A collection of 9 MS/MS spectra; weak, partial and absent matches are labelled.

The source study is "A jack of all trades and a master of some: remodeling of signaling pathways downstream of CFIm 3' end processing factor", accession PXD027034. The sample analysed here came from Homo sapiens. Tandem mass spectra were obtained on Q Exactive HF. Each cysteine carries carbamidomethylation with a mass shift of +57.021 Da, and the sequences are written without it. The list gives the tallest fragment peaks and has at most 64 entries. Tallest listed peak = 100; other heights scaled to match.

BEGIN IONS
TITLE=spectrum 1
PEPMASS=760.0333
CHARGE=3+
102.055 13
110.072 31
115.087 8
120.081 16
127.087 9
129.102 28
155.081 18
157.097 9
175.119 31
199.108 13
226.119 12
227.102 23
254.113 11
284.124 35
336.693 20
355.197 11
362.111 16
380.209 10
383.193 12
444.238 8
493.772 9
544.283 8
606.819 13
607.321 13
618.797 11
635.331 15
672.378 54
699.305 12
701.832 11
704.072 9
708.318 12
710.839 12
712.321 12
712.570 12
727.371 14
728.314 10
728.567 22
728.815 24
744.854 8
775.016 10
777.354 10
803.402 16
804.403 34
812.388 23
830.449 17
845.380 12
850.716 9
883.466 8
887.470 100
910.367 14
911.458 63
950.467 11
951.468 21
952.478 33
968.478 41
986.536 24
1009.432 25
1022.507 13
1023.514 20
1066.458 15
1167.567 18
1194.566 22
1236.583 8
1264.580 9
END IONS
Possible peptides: none found

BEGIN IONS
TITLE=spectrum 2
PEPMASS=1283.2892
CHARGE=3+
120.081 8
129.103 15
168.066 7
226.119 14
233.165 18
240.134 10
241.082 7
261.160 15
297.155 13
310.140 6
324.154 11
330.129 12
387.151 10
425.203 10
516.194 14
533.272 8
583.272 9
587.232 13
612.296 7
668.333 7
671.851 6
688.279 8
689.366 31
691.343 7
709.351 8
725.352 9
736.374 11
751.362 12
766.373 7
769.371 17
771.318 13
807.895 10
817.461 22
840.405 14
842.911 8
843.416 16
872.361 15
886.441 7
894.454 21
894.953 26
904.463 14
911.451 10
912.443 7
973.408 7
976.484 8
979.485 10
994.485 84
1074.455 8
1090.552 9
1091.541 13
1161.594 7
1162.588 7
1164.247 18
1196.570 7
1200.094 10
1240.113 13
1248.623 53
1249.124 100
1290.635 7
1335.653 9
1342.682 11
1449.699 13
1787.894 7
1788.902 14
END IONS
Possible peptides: unknown

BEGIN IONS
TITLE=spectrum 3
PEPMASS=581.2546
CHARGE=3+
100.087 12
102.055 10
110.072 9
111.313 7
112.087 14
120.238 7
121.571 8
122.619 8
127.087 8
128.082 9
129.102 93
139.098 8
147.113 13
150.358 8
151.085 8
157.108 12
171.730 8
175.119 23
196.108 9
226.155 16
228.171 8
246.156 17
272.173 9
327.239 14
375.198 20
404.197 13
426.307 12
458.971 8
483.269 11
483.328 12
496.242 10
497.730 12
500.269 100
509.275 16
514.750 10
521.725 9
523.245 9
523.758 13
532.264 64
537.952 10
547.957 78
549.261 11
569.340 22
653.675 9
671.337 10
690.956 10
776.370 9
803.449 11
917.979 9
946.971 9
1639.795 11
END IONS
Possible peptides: unassigned

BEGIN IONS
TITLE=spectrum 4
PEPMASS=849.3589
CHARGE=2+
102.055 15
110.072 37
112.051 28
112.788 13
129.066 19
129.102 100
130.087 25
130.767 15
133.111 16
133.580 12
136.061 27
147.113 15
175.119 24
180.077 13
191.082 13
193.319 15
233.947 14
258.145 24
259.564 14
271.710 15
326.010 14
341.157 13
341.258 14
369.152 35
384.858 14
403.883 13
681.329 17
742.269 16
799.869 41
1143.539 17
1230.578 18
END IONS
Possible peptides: unidentified

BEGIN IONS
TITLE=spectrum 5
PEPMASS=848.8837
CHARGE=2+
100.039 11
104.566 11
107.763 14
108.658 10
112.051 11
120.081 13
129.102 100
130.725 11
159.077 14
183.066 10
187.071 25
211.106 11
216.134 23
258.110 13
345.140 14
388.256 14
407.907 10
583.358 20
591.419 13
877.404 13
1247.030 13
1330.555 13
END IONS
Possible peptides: no confident match

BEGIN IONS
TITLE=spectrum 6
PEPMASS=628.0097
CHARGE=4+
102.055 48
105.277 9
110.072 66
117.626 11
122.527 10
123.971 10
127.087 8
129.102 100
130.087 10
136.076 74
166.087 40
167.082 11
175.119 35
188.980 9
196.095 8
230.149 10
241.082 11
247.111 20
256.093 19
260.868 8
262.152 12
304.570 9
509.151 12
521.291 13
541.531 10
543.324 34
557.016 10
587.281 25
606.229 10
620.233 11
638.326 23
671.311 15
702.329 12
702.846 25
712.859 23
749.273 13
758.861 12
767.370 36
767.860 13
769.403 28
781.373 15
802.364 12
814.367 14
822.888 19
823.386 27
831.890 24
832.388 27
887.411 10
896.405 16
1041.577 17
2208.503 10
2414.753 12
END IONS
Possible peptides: not identified

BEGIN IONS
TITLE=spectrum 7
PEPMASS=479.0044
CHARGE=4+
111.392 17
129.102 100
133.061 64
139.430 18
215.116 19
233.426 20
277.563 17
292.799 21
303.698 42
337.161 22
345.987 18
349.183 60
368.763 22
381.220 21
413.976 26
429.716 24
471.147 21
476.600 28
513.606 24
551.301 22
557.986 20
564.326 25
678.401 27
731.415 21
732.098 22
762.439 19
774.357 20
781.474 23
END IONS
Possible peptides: unassigned

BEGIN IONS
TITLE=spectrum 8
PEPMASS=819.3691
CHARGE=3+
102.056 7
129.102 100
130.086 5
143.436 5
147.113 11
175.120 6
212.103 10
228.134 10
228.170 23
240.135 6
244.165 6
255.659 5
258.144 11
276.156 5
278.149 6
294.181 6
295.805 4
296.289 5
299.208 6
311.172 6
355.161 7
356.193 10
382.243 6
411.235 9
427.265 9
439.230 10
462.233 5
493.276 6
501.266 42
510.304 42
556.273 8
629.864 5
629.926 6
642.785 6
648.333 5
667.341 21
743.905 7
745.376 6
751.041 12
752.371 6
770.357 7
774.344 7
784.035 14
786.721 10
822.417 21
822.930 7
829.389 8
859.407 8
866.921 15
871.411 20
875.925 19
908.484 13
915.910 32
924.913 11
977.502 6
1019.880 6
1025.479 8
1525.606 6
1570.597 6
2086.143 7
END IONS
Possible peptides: no confident match

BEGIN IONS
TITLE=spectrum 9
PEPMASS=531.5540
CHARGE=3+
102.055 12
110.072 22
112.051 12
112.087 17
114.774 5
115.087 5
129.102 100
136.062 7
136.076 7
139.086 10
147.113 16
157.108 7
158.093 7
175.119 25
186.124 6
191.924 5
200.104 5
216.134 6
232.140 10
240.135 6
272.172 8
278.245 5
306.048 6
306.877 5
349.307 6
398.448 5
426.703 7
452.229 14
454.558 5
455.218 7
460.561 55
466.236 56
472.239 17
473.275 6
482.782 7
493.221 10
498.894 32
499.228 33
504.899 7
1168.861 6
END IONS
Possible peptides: no reliable match